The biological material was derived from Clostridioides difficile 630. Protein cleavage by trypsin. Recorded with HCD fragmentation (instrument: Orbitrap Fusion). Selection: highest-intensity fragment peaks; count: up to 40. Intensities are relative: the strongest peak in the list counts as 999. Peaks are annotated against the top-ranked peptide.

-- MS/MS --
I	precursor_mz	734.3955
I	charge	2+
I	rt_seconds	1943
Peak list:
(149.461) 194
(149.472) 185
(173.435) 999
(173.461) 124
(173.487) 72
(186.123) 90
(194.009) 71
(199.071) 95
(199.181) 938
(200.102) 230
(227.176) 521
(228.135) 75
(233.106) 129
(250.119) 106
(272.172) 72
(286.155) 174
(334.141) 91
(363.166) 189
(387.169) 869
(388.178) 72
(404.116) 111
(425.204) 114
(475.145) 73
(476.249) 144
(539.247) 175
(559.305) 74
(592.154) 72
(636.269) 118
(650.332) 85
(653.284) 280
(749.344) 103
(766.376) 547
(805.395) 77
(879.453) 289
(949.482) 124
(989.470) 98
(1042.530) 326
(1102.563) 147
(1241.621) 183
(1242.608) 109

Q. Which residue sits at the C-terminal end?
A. Lysine (K).

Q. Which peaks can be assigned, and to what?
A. y3 (425.204); y4 (539.247); y5 (653.284); y6 (766.376); y7 (879.453); y8 (1042.530); y10 (1241.621); b2 (227.176); y5-NH3 (636.269); y6-NH3 (749.344); a2 (199.181); int AQ (200.102); int LN (228.135); int AQY (363.166); int IAQY (476.249)

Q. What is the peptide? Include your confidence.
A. LIAQYILNNYDK
How sure: 99%

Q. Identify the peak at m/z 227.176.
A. m/z 227.176, ion b2, the first 2 residues (LI), charge 1+.

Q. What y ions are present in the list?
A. y3, y4, y5, y6, y7, y8 and y10.

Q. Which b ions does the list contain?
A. b2.

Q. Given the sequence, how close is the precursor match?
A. The mass error is -0.3 ppm, as the calculated m/z is 734.3957.